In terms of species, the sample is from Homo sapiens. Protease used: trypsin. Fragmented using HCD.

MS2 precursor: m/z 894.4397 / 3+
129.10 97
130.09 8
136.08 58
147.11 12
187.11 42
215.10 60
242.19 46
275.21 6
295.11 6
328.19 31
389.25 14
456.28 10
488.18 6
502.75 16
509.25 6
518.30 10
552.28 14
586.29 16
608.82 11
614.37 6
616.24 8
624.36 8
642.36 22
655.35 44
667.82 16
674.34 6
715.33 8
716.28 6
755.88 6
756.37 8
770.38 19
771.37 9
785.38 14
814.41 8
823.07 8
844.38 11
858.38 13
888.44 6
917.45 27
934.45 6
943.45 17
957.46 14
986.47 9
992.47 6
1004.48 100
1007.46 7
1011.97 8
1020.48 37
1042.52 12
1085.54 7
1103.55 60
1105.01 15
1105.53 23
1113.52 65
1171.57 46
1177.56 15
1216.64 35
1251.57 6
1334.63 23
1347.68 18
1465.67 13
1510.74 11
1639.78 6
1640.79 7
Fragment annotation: 147.11 y1+, 275.21 y2+, 389.25 y3+, 518.30 y4+, 655.35 y5+, 770.38 y6+, 917.45 y7+, 1004.48 y8+, 502.75 y8++, 1103.55 y9+, 552.28 y9++, 1216.64 y10+, 608.82 y10++, 1347.68 y11+, 674.34 y11++, 1510.74 y12+, 755.88 y12++, 1639.78 y13+, 934.45 y15++, 1020.48 y17++, 1113.52 y18++, 1177.56 y19++, 785.38 y19+++, 823.07 y20+++, 215.10 b2+, 328.19 b3+, 456.28 b4+, 642.36 b5+, 814.41 b7+, 943.45 b8+, 1042.52 b9+, 1171.57 b10+, 586.29 b10++, 1334.63 b11+, 667.82 b11++, 1465.67 b12+, 129.10 y1-H2O+, 130.09 y1-NH3+, 986.47 y8-H2O+, 1085.54 y9-H2O+, 1011.97 y17-NH3++, 1105.01 y18-NH3++, 624.36 b5-H2O+, 187.11 a2+, 614.37 a5+, 888.44 precursor-H2O+++, 242.19 internal LK, 295.11 internal YM, 488.18 internal WGDE, 509.25 internal HENK, 136.08 imm Y, 756.37 y12++ isotope, 1640.79 y13+ isotope
Top candidate: DVLKWGDEVEYMLVSFDHENKK - 99%
Modifications: none
Matched intensity: 91%
Bond coverage: 19 of 21
Precursor neutral mass: 2680.297 Da
Residues the ladder does not order: D1-V2, G6-D7